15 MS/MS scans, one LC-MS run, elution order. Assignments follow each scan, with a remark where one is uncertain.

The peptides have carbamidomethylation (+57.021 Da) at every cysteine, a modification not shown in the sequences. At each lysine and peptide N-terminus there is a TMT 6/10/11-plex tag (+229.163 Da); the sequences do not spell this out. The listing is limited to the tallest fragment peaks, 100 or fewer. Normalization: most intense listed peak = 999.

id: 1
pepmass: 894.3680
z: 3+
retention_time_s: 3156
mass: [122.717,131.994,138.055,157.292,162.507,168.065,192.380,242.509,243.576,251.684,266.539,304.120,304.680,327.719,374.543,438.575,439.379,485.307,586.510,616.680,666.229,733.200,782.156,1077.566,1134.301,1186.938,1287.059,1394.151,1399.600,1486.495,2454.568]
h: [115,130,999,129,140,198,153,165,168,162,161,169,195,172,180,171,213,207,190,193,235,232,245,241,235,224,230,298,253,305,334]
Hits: unknown

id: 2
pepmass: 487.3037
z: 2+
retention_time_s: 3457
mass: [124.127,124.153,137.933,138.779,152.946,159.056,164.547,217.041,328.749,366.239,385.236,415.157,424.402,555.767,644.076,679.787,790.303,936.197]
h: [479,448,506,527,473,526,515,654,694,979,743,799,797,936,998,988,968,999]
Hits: unknown

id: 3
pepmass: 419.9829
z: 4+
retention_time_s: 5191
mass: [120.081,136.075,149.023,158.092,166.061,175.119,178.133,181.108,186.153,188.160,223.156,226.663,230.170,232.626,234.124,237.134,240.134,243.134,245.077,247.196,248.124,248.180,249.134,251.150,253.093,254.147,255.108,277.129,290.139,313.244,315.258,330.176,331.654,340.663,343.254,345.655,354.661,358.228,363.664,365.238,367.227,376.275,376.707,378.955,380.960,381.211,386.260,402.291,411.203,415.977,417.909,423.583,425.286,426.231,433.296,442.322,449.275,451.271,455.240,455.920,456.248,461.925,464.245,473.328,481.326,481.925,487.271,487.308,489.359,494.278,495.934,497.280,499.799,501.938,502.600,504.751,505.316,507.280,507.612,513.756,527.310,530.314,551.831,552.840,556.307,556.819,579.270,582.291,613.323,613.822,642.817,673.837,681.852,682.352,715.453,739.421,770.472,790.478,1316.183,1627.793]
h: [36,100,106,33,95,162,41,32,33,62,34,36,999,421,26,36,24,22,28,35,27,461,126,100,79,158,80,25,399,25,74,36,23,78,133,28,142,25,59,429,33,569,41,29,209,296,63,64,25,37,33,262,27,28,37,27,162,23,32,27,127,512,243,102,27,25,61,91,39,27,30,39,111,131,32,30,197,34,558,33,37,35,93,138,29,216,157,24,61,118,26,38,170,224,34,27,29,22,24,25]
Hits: not identified

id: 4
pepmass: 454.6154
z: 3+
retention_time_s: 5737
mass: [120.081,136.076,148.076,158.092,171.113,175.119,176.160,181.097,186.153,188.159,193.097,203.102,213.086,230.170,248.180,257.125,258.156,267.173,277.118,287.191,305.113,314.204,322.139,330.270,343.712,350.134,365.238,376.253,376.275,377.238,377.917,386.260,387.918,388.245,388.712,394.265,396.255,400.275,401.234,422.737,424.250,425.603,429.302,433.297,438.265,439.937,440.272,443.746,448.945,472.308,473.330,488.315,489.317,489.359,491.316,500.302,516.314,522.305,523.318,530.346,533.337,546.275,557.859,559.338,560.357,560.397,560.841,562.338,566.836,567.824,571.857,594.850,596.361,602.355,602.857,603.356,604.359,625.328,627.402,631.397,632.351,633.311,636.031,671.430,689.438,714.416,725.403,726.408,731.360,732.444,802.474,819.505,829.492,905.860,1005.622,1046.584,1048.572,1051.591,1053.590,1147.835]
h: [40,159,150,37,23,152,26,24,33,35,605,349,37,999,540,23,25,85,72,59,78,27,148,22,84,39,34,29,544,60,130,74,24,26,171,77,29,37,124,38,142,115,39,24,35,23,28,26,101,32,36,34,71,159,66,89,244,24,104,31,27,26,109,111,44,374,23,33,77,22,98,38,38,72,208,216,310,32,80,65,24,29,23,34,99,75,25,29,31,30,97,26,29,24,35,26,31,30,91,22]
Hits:
#1 FRPTAKPS [probable]
Bond coverage: 6 of 7; From protein: Probable ATP-dependent RNA helicase DDX56 (DDX56, Q9NY93); Protein positions: 540-547; Protein's organism: Homo sapiens
Annotation: 203.102 y2+, 560.357 y3+, 631.397 y4+, 732.444 y5+, 829.492 y6+, 377.238 b1+, 533.337 b2+, 267.173 b2++, 802.474 b5+, 516.314 b2-NH3+, 714.416 b4-NH3+, 571.857 b6-NH3++, 120.081 F immonium, 230.170 cleaved tag

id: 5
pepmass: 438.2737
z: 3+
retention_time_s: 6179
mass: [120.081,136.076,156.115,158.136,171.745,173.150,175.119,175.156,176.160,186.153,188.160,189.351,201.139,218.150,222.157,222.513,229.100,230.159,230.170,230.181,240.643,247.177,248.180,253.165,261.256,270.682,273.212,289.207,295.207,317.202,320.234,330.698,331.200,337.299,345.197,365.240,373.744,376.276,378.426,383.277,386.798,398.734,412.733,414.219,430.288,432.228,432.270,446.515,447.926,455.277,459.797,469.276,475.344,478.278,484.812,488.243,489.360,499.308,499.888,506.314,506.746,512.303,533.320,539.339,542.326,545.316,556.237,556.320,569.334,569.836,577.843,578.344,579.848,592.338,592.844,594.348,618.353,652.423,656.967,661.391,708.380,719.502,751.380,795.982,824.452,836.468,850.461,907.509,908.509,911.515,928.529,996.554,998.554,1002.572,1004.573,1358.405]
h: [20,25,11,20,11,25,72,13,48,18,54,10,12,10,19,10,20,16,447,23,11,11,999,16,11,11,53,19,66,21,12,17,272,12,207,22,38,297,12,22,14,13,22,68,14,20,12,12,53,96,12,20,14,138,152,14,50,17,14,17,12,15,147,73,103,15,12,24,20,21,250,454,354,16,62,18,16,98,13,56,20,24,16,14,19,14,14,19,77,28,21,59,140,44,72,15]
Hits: no peptide assigned

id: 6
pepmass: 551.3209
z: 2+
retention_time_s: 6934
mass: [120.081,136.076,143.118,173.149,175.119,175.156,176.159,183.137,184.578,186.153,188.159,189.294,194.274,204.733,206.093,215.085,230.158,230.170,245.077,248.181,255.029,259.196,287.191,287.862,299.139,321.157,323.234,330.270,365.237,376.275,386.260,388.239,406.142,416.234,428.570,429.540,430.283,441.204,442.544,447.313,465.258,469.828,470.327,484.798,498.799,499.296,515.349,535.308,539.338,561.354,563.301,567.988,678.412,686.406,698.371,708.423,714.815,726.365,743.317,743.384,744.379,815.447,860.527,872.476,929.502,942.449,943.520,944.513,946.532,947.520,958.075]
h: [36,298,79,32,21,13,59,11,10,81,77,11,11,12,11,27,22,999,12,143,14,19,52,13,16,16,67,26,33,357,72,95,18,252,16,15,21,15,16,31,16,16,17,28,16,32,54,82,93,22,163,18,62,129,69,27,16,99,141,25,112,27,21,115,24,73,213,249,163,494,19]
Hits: unidentified

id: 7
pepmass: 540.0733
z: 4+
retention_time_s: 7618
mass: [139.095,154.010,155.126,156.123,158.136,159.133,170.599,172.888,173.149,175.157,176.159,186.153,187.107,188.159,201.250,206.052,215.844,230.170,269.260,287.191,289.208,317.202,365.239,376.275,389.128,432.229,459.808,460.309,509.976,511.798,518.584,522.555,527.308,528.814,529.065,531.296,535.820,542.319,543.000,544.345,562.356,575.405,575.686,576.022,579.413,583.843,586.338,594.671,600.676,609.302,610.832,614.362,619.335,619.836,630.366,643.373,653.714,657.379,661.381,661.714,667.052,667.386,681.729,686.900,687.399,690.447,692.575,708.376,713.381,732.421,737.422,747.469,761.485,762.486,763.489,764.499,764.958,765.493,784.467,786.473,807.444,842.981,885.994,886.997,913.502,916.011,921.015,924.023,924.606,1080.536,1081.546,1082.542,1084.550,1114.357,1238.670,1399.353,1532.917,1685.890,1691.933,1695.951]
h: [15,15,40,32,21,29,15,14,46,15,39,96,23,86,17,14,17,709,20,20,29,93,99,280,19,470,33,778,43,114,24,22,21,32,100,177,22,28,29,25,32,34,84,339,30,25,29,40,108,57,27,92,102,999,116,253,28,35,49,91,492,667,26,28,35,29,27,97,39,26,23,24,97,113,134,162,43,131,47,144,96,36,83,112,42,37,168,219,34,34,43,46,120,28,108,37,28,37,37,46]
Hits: unassigned

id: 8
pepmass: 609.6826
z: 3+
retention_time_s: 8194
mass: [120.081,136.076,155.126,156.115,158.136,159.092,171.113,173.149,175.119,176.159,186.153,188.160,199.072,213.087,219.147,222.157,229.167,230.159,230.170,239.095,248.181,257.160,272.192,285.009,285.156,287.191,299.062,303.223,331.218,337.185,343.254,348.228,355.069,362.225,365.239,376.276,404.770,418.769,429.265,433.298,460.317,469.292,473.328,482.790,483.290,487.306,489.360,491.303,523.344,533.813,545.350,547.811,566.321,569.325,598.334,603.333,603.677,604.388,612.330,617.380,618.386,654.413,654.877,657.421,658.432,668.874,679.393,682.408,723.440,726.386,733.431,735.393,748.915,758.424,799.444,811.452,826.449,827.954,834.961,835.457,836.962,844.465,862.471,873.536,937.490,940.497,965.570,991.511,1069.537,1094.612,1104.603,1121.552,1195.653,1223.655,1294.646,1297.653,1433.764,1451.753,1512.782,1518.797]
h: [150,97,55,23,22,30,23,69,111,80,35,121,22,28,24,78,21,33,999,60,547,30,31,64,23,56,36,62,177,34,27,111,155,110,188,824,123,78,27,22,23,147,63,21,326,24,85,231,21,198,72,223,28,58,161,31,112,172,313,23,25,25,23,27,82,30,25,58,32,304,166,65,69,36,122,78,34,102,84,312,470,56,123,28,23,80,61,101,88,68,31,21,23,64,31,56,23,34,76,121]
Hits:
#1 KSYQEELDK [outside chance]
Annotation: 376.276 y1+, 491.303 y2+, 604.388 y3+, 733.431 y4+, 862.471 y5+, 965.570 b4+, 483.290 b4++, 1094.612 b5+, 547.811 b5++, 1223.655 b6+, 612.330 b6++, 668.874 b7++, 1451.753 b8+, 726.386 b8++, 844.465 y5-H2O+, 657.421 b2-NH3+, 603.333 b6-H2O++, 1433.764 b8-H2O+, 603.677 p-H2O+++, 136.076 Y immonium, 230.170 cleaved tag

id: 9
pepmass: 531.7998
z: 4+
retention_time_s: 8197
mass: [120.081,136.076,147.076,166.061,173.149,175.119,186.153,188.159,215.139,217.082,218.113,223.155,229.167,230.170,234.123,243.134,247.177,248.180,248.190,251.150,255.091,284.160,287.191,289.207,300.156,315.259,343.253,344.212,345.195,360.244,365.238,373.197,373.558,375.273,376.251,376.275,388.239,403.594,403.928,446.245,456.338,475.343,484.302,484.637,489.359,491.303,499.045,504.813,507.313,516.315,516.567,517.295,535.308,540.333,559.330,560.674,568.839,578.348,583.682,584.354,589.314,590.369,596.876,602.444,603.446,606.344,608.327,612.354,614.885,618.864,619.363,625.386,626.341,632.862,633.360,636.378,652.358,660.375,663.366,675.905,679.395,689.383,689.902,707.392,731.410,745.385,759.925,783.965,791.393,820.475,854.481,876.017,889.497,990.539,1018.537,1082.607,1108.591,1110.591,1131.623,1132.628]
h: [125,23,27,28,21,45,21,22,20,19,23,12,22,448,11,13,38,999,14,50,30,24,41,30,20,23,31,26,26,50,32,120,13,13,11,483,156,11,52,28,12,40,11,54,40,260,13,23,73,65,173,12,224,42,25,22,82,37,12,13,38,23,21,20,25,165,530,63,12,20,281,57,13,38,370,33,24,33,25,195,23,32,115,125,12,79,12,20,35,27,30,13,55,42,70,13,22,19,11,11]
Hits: none found

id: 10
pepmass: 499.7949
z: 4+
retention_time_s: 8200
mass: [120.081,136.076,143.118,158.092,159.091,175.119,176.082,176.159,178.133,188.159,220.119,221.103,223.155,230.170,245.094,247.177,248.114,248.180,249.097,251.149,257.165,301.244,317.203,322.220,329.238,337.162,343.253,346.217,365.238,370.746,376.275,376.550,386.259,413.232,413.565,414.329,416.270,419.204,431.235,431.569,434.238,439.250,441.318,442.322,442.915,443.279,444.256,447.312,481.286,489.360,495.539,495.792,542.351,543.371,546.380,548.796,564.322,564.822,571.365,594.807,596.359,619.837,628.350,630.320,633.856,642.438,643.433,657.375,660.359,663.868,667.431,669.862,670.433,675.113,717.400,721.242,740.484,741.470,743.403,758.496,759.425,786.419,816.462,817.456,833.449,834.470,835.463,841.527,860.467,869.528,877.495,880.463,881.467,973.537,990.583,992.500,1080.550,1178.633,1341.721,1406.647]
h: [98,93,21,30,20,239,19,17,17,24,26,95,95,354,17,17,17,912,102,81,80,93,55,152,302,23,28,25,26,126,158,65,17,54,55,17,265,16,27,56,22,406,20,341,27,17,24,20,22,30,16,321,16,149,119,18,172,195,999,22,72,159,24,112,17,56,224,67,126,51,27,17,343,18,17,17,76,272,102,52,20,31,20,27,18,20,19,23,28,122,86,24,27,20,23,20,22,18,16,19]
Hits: no peptide assigned

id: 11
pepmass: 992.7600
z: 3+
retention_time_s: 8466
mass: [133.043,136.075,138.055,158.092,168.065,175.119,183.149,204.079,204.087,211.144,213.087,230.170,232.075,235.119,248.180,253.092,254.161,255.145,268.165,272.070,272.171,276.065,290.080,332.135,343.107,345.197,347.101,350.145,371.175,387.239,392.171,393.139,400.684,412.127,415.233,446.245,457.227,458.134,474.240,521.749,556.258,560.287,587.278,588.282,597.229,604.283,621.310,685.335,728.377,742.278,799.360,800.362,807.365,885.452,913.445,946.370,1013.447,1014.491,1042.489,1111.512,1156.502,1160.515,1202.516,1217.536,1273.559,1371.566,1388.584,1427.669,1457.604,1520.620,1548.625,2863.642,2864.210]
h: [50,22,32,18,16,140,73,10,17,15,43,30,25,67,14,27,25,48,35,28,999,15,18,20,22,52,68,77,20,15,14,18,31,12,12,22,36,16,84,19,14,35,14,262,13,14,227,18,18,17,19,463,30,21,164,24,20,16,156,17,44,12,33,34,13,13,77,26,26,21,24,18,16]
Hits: not identified

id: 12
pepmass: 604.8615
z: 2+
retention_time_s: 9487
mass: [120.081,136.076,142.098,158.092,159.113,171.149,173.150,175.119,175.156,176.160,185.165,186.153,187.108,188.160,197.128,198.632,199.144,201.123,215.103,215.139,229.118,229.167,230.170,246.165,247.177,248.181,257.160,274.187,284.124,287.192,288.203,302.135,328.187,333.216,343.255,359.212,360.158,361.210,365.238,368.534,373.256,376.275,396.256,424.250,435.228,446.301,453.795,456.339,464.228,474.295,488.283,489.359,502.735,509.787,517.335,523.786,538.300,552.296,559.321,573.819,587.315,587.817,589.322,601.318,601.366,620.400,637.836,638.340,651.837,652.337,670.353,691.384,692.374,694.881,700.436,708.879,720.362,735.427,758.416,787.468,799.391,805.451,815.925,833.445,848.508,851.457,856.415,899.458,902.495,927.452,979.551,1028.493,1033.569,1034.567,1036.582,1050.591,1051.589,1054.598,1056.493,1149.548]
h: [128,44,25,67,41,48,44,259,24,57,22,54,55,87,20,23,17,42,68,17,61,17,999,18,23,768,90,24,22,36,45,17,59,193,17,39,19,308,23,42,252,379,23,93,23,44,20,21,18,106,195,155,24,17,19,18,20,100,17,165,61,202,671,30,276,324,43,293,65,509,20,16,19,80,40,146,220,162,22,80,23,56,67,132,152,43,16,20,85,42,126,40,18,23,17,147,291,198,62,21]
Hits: unassigned

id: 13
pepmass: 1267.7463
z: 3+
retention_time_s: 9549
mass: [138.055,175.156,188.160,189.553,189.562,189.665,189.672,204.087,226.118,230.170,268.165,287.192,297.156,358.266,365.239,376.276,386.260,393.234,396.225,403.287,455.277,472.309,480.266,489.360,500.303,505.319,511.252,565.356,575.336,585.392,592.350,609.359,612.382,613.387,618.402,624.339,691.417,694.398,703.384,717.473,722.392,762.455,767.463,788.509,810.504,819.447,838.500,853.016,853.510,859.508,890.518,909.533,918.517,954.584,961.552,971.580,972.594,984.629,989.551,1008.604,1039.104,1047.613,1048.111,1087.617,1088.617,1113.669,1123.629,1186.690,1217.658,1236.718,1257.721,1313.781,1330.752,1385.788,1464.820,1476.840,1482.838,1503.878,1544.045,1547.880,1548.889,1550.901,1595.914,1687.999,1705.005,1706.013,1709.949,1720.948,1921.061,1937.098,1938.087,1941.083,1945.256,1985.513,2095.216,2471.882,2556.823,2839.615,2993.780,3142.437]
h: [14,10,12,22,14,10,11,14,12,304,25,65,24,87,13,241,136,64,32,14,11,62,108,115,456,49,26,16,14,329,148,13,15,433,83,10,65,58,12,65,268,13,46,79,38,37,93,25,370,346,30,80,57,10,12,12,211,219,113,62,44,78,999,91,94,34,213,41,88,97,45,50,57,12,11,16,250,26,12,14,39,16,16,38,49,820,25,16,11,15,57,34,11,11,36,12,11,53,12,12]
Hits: no peptide assigned

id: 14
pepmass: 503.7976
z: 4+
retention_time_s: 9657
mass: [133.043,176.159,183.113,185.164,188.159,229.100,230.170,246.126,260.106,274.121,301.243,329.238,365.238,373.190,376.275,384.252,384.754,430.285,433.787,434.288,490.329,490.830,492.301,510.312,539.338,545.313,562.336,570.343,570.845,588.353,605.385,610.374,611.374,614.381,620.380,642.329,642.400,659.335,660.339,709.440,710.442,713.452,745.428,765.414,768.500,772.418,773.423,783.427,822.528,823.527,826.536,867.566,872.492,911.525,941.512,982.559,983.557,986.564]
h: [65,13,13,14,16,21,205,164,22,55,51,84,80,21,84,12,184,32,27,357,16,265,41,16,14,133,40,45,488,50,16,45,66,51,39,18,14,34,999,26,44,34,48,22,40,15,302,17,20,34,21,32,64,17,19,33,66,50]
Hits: unidentified

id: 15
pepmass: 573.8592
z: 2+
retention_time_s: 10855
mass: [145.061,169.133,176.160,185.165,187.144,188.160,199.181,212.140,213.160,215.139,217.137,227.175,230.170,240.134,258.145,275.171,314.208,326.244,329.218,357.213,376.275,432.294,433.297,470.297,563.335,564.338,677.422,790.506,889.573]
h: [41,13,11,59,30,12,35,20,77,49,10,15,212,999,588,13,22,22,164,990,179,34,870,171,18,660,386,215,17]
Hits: no confident match

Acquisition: The sample material stems from Homo sapiens. The protease used was trypsin. Data were collected with HCD fragmentation on Q Exactive.